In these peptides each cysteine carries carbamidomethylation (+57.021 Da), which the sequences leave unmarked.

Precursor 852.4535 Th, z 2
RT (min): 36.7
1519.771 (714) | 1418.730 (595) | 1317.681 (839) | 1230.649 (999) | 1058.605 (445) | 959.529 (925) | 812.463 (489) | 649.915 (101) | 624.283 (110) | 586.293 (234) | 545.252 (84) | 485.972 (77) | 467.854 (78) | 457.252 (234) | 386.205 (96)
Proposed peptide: AITTSGDVFLLEANPR
Conf.: confident, 99%
Mods: none; Elemental formula: C75H122N20O25; Theoretical neutral mass: 1702.8890 Da; Precursor error: +2.0 ppm; Cleavages seen: 9 of 15; Order not shown by the fragments: A1-I2, G6-D7, A13-R16
Peak assignments: y11 = 1230.65, y8 = 959.53, y12 = 1317.68, y14 = 1519.77, y13 = 1418.73, y7 = 812.46, y9 = 1058.61, y4 = 457.25, y5 = 586.29

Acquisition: Sample origin: Arabidopsis thaliana. Digestion protease: trypsin. The measurements were made on Q Exactive.